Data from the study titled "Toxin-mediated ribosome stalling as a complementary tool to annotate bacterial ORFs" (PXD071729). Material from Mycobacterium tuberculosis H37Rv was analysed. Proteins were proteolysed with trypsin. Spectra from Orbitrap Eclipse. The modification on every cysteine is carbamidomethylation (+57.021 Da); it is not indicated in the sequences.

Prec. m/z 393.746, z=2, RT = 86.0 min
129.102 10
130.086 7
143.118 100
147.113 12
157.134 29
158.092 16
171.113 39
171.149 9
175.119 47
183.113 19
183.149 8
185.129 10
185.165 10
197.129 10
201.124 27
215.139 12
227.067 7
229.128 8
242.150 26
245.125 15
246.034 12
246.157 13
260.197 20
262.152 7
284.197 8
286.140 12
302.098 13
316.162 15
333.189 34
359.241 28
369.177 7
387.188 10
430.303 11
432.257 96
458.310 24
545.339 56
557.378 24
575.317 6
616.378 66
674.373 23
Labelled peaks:
175.12	y(1)
262.15	y(2)
333.19	y(3)
432.26	y(4)
545.34	y(5)
616.38	y(6)
171.11	b(2)
242.15	b(3)
158.09	y(1)-NH3
245.13	y(2)-NH3
316.16	y(3)-NH3
143.12	a(2)
157.13	internal LA-CO
185.13	internal LA
284.20	internal AIV
Suggested sequence: GLAIVASR
Certainty: confident
Competing matches: none in contention
Modified residues: none; Monoisotopic mass: 785.4759 Da; Share of listed intensity explained: 62%; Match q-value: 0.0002; Measured neutral mass: 785.477 Da